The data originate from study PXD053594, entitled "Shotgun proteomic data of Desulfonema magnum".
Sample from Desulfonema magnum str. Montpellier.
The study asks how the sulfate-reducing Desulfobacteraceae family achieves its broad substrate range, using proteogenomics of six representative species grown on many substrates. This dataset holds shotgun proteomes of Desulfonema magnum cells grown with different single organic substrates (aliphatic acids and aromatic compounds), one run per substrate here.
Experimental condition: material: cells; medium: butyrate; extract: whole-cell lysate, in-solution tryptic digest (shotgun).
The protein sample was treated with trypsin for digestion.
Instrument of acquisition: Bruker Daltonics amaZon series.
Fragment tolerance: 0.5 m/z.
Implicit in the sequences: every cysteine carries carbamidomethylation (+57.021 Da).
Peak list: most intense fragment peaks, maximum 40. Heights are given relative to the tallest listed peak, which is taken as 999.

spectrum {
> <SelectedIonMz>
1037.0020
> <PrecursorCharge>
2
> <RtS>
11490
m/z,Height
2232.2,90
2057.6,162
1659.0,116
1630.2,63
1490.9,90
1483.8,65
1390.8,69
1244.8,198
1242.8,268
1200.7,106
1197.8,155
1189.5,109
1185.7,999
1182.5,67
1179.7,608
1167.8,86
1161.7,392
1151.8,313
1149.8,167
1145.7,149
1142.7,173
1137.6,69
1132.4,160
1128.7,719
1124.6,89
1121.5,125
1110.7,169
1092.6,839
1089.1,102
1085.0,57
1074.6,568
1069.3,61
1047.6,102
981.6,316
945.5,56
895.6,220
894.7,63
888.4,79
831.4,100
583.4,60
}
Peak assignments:
583.4,y5
831.4,b8
888.4,b9
945.5,b10
981.6,y9
1074.6,b11-H2O
1092.6,b11
1110.7,y10-H2O
1128.7,y10
1161.7,b12-H2O
1179.7,b12
1185.7,y11
1242.8,y12
1490.9,b15
Interpretation: GDLIMMGIGGFSPLTGFMTK (90%)
Chemical formula: C93H149N21O26S3
Theoretical neutral mass: 2072.0145 Da
Error: -12.1 ppm
Share of listed intensity explained: 63%
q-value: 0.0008
Protein match: sulfate adenylyltransferase (sat, A0A975BU56)
Observed mass: 2071.989 Da
Order not shown by the fragments: G1-I8, P13-T15, G16-K20